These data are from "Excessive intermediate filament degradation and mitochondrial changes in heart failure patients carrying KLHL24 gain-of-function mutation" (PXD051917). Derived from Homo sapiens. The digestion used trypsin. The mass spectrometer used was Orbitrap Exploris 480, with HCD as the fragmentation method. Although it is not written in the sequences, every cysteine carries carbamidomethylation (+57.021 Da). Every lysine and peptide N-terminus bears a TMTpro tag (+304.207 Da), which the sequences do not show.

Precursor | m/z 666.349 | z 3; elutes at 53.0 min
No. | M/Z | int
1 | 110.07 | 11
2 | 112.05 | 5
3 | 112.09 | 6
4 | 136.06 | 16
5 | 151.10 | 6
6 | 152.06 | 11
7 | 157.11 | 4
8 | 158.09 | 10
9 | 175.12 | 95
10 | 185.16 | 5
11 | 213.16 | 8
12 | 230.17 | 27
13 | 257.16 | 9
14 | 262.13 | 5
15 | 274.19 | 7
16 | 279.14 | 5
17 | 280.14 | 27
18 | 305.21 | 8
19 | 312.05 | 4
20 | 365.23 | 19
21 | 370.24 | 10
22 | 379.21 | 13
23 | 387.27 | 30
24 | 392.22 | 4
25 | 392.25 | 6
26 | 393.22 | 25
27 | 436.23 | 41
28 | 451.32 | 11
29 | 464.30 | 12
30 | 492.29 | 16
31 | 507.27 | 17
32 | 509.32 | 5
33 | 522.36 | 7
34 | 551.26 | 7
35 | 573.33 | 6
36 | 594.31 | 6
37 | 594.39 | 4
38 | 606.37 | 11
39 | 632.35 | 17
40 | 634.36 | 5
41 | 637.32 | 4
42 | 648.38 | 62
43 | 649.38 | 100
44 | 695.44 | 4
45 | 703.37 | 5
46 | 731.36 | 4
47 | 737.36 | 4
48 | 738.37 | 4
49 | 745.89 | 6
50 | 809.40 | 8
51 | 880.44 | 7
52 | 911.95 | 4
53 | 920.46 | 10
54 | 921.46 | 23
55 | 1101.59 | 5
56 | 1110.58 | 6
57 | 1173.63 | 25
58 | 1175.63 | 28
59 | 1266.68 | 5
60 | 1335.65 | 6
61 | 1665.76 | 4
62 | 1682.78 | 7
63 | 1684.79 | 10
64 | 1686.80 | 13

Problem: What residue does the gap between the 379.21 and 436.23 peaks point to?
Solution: The spacing comes out at 57.02. That corresponds to glycine (G), residue mass 57.02.

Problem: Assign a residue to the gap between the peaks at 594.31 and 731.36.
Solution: Measured gap 137.05 versus residue mass 137.06: a match to histidine (H).

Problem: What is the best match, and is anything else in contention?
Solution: SDSHGPKEDGGFR
Confidence: 0.99

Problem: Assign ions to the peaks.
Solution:
imm(H)	110.07
imm(R-NH3)	112.09
y(1)-H2O	157.11
y(1)-NH3	158.09
y(1)	175.12
intact tag	305.21
y(3)	379.21
b(1)	392.25
y(4)	436.23
b(2)	507.27
y(5)	551.26
b(3)	594.31
a(4)	703.37
b(4)	731.36
y(11)++	745.89
y(9)	1266.68

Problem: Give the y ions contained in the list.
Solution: y1, y3, y4, y5, y9 and y11.

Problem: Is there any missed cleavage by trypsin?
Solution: Total missed: 1 (after K7).

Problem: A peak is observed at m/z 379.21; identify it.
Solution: Ion: y(3). m/z: 379.21. Corresponds to the last 3 residues (GFR), charge 1+.